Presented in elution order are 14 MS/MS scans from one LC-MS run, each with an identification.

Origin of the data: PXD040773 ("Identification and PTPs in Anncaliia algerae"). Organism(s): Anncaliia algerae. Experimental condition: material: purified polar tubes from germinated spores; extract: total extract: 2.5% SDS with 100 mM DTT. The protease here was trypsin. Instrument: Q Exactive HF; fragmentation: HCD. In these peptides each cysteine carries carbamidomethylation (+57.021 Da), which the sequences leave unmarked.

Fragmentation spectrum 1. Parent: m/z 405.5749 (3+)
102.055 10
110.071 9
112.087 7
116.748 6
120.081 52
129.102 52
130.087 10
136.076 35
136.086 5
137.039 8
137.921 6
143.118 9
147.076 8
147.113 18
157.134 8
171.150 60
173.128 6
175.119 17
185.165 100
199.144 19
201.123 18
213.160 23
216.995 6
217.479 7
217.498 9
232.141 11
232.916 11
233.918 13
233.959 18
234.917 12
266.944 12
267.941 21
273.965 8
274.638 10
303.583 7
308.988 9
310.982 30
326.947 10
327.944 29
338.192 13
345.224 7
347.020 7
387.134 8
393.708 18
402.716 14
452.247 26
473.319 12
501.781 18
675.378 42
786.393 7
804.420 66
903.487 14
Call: VIVVESDKIGR, probability 0.99
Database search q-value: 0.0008; From protein: Uncharacterized protein (H312_01885, A0A059F0T1); Residues: 77-87
Fragment assignments: {"175.119": "y1", "232.141": "y2", "345.224": "y3", "473.319": "y4", "675.378": "y6", "338.192": "y6²⁺", "804.420": "y7", "402.716": "y7²⁺", "903.487": "y8", "452.247": "y8²⁺", "501.781": "y9²⁺", "213.160": "b2", "393.708": "y7-H2O²⁺", "185.165": "a2", "102.055": "E immonium", "112.087": "R-NH3 immonium"}

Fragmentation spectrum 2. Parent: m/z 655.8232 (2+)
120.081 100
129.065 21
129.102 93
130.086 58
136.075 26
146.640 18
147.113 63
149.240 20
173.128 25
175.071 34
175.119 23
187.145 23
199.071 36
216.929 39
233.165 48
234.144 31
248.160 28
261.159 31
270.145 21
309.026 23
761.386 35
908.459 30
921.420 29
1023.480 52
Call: SSIDFYNHLSK, probability 0.99
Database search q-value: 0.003; From protein: Protein transport protein SEC23 (H312_03319, A0A059EWJ3); Residues: 303-313
Fragment assignments: {"147.113": "y1", "234.144": "y2", "761.386": "y6", "908.459": "y7", "1023.480": "y8", "175.071": "b2", "129.102": "y1-H2O", "130.086": "y1-NH3", "270.145": "b3-H2O", "120.081": "F immonium", "136.075": "Y immonium"}

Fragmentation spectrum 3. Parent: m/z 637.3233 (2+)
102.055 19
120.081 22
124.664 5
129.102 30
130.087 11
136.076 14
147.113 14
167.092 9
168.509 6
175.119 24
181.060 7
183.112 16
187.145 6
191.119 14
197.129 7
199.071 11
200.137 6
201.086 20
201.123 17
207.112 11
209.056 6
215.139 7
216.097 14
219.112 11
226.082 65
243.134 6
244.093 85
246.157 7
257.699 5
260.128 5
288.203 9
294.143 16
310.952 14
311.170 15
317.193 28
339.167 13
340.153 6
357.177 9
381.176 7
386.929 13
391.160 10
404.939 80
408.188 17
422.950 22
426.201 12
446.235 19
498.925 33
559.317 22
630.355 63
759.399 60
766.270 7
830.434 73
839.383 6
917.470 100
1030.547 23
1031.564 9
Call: ENLSAEALEAAR, probability 0.99
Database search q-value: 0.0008; From protein: Ribosomal protein L10.e (H312_01170, A0A059F2J4); Residues: 58-69
Fragment assignments: {"175.119": "y1", "246.157": "y2", "317.193": "y3", "446.235": "y4", "559.317": "y5", "630.355": "y6", "759.399": "y7", "830.434": "y8", "917.470": "y9", "1030.547": "y10", "244.093": "b2", "357.177": "b3", "226.082": "b2-H2O", "339.167": "b3-H2O", "340.153": "b3-NH3", "426.201": "b4-H2O", "102.055": "a1", "216.097": "a2", "183.112": "int LS-H2O", "201.086": "int AE", "201.123": "int LS", "215.139": "int LE-CO", "243.134": "int LE"}

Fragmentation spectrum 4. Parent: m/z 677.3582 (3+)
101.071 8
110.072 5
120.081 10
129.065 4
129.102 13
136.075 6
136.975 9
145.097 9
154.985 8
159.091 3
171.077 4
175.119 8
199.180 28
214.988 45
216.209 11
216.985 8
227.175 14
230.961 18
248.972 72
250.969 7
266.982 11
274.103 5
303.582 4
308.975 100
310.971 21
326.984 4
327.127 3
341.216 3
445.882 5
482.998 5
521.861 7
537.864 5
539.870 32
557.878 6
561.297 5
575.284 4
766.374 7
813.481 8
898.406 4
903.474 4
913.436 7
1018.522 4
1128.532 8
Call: IIINNAELMDQTIKEER, probability 0.90
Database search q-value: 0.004; From protein: T-complex protein 1, delta subunit (H312_00312, A0A059F5L4); Residues: 291-307
Fragment assignments: {"175.119": "y1", "561.297": "y4", "903.474": "y7", "1018.522": "y8", "575.284": "y9²⁺", "227.175": "b2", "199.180": "a2", "101.071": "Q immonium"}

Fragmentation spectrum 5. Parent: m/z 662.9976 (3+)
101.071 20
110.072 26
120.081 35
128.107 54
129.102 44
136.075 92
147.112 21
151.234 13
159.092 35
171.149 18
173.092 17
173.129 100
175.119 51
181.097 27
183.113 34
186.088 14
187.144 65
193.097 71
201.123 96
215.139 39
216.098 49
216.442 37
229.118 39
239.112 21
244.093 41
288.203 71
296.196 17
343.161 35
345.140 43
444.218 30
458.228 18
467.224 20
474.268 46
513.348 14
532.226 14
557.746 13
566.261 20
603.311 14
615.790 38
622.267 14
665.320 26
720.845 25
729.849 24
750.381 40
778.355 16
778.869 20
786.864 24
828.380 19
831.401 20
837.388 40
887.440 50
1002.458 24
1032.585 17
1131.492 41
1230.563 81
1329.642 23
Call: VTLTNEVVEDHFEGEIR, probability 0.99
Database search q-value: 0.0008; From protein: Ribosomal protein L30P (H312_02531, A0A059EYW2); Residues: 160-176
Fragment assignments: {"175.119": "y1", "288.203": "y2", "474.268": "y4", "603.311": "y5", "750.381": "y6", "887.440": "y7", "444.218": "y7²⁺", "1002.458": "y8", "1131.492": "y9", "566.261": "y9²⁺", "1230.563": "y10", "615.790": "y10²⁺", "1329.642": "y11", "665.320": "y11²⁺", "729.849": "y12²⁺", "786.864": "y13²⁺", "837.388": "y14²⁺", "201.123": "b2", "557.746": "y9-NH3²⁺", "720.845": "y12-H2O²⁺", "778.355": "y13-NH3²⁺", "828.380": "y14-H2O²⁺", "183.113": "b2-H2O", "296.196": "b3-H2O", "173.129": "a2", "187.144": "int TL-CO", "215.139": "int TL", "216.098": "int TN", "229.118": "int EV", "244.093": "int NE", "343.161": "int NEV", "345.140": "int TNE", "110.072": "H immonium", "120.081": "F immonium"}

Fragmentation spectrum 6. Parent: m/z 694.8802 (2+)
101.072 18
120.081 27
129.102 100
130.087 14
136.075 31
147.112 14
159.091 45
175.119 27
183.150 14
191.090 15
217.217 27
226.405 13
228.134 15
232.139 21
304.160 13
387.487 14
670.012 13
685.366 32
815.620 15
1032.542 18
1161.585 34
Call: KVEFSLPNLEGR, probability 0.90
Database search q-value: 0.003; From protein: 26S proteasome regulatory subunit 7 homolog (H312_01220, A0A059F2V3); Residues: 326-337
Fragment assignments: {"175.119": "y1", "232.139": "y2", "685.366": "y6", "1032.542": "y9", "1161.585": "y10", "120.081": "F immonium"}

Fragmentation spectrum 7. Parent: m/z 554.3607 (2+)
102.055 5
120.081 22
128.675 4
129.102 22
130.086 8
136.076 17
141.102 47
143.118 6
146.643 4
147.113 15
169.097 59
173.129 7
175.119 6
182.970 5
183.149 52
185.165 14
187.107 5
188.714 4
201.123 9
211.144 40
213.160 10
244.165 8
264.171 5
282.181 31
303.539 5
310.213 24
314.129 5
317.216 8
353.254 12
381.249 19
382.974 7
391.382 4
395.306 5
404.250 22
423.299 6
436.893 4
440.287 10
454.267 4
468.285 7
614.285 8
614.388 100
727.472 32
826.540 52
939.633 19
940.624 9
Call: APIVIPISGLK, probability 0.99
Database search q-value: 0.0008; From protein: Tr-type G domain-containing protein (H312_02492, A0A059EYL3); Residues: 188-198
Fragment assignments: {"147.113": "y1", "317.216": "y3", "404.250": "y4", "614.388": "y6", "727.472": "y7", "826.540": "y8", "939.633": "y9", "169.097": "b2", "282.181": "b3", "381.249": "b4", "129.102": "y1-H2O", "130.086": "y1-NH3", "264.171": "b3-H2O", "141.102": "a2", "353.254": "a4", "173.129": "int IS-CO", "183.149": "int PI-CO", "185.165": "int IV-CO", "201.123": "int IS", "211.144": "int PI", "213.160": "int IV", "310.213": "int PIV", "423.299": "int PIVI", "468.285": "int PISGL"}

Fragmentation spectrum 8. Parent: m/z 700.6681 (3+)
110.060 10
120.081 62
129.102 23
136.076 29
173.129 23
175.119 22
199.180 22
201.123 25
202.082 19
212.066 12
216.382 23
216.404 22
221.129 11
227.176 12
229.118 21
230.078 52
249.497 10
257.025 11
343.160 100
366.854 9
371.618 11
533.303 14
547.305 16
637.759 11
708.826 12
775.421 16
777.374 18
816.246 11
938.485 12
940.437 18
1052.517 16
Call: NDLIIDAGNSFYEDTEKR, probability 0.90
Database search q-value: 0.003; From protein: 6-phosphogluconate dehydrogenase, decarboxylating (H312_03375, A0A059EW14); Residues: 93-110
Fragment assignments: {"175.119": "y1", "533.303": "y4", "777.374": "y6", "940.437": "y7", "708.826": "y12²⁺", "230.078": "b2", "343.160": "b3", "212.066": "b2-H2O", "202.082": "a2", "199.180": "int LI-CO", "201.123": "int DL-CO", "227.176": "int LI", "229.118": "int DL", "120.081": "F immonium", "136.076": "Y immonium"}

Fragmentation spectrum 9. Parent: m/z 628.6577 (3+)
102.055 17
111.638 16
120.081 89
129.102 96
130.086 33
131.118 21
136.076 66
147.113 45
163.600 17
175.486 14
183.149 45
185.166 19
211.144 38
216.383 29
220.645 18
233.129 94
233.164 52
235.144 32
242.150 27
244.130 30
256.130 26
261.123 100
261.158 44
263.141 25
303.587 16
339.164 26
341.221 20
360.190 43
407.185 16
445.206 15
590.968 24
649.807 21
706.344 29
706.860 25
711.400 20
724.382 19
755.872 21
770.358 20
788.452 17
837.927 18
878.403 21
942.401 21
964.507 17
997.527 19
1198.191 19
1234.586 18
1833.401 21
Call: IPYVIDKLNEM[Oxidation]FGSNK, probability 0.90
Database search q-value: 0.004; From protein: Hsp70-like protein (H312_02450, A0A059EYP3); Residues: 389-404
Fragment assignments: {"147.113": "y1", "261.158": "y2", "942.401": "y8", "649.807": "y11²⁺", "706.344": "y12²⁺", "755.872": "y13²⁺", "590.968": "y15³⁺", "211.144": "b2", "129.102": "y1-H2O", "130.086": "y1-NH3", "244.130": "y2-NH3", "878.403": "y8-CH4SO", "183.149": "a2", "360.190": "int PYV", "102.055": "E immonium", "120.081": "F immonium", "136.076": "Y immonium"}

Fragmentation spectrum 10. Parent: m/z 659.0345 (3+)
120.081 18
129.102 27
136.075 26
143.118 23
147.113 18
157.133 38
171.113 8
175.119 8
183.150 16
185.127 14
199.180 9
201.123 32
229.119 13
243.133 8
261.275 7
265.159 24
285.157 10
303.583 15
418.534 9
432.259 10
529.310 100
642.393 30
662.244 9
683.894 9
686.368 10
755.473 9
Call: GINYSIKEDSLLLPSGIR, probability 0.90
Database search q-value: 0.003; From protein: acetate--CoA ligase (H312_00033, A0A059F595); Residues: 360-377
Fragment assignments: {"175.119": "y1", "432.259": "y4", "529.310": "y5", "265.159": "y5²⁺", "642.393": "y6", "755.473": "y7", "171.113": "b2", "285.157": "b3", "143.118": "a2", "201.123": "int SI", "136.075": "Y immonium"}

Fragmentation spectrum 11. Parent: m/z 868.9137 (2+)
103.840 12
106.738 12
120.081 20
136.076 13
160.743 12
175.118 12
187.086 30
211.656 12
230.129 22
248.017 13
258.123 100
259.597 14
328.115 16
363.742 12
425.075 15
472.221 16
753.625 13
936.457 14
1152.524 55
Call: AWVDISESNQFDVAR, probability 0.90
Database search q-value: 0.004; From protein: Preprotein translocase, SecY subunit (H312_00227, A0A059F5E1); Residues: 385-399
Fragment assignments: {"175.118": "y1", "936.457": "y8", "1152.524": "y10", "258.123": "b2", "472.221": "b4", "230.129": "a2", "120.081": "F immonium"}

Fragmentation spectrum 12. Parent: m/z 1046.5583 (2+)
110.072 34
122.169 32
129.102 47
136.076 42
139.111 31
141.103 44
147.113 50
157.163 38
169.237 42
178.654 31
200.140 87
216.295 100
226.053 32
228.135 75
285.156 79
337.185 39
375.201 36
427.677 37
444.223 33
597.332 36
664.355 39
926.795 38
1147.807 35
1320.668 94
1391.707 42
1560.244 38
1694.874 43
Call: NIGLGFVAPQTAINGTYIDK, probability 0.90
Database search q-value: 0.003; From protein: Small ribosomal subunit protein uS17 (H312_01169, A0A059F332); Residues: 31-50
Fragment assignments: {"147.113": "y1", "1320.668": "y12", "1391.707": "y13", "1694.874": "y16", "228.135": "b2", "285.156": "b3", "129.102": "y1-H2O", "200.140": "a2", "375.201": "int GLGF", "136.076": "Y immonium"}

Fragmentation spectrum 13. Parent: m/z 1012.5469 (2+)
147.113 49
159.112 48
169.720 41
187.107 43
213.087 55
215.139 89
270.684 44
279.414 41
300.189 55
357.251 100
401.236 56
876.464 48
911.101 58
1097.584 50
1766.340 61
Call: SVITPDSNIDLNELGVPIK, probability 0.90
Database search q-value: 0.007; From protein: DNA-directed RNA polymerase subunit (H312_02030, A0A059EZZ3); Residues: 324-342
Fragment assignments: {"147.113": "y1", "357.251": "y3", "187.107": "b2", "300.189": "b3", "401.236": "b4", "159.112": "a2", "213.087": "int PD", "215.139": "int IT"}

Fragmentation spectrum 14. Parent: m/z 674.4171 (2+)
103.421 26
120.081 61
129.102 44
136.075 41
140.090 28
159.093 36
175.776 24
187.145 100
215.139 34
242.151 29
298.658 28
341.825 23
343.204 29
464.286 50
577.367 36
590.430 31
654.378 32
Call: TLQTITLLGFLK, probability 0.90
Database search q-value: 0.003; From protein: Uncharacterized protein (H312_01889, A0A059F139); Residues: 101-112
Fragment assignments: {"464.286": "y4", "577.367": "y5", "215.139": "b2", "343.204": "b3", "129.102": "y1-H2O", "187.145": "a2", "242.151": "int LQ", "120.081": "F immonium"}